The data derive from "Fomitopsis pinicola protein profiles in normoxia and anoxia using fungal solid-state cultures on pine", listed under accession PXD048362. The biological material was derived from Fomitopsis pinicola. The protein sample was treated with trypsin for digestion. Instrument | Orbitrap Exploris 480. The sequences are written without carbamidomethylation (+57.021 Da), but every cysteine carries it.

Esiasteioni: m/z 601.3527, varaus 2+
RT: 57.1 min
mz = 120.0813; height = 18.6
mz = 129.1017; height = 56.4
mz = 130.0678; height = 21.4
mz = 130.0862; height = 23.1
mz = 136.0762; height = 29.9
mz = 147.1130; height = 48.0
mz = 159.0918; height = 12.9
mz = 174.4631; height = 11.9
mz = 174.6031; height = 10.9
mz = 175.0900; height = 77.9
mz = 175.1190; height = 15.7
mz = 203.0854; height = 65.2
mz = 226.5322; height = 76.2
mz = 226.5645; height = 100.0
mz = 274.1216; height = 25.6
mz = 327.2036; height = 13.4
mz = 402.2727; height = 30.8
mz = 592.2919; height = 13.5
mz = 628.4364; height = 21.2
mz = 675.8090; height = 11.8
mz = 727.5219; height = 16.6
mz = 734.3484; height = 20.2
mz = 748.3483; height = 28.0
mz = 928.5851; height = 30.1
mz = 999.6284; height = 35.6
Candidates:
1. MAASNVLIVGVK (prob. 0.99)
Monoisotopic mass: 1200.6900 Da
Mass error: +0.7 ppm
Share of listed intensity explained: 54%
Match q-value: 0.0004
Protein match: Ubiquitin-activating enzyme E1 1 (FOMPIDRAFT_1022284, S8EFE0)
Neutral mass: 1200.691 Da
Stretches of unproven order: M1-A2, S4-N5, V9-V11
Assignments: {"129.1017": "y_1-H2O", "130.0862": "y_1-NH3", "147.1130": "y_1", "175.0900": "a_2", "203.0854": "b_2", "274.1216": "b_3", "327.2036": "internal NVL", "402.2727": "y_4", "628.4364": "y_6", "727.5219": "y_7", "928.5851": "y_9", "999.6284": "y_10"}